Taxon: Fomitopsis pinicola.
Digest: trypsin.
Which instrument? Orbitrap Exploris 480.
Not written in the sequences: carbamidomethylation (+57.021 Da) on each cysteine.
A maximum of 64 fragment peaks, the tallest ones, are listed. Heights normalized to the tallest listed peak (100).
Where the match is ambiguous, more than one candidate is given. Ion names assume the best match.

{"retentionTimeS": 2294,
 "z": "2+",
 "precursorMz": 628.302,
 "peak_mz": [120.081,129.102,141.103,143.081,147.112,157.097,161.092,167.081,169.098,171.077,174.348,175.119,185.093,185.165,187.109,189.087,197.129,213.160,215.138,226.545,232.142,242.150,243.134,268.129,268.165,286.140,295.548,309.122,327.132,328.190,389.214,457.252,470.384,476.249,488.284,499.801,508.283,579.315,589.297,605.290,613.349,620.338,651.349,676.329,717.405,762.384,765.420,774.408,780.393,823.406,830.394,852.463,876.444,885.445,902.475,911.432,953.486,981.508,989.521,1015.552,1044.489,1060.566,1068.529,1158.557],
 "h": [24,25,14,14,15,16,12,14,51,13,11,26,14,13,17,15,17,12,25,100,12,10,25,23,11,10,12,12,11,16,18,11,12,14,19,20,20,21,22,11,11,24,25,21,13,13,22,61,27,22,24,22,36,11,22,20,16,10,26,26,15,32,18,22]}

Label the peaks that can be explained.
  147.112 y1 +K
  476.249 y5
  605.290 y6 +E
  676.329 y7 +A
  823.406 y8 +F
  1158.557 y11 +STF
  185.093 b2 +PS
  286.140 b3 +T
  129.102 y1-H2O
  187.109 y2-NH3
  167.081 b2-H2O
  268.129 b3-H2O
  157.097 a2
  120.081 imm(F)

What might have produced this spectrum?
PSTFFAETGNGK
How sure: 99%

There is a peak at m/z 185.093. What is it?
m/z 185.093 = b2; the first 2 residues (PS), charge 1+.

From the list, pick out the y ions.
y1, y5, y6, y7, y8 and y11.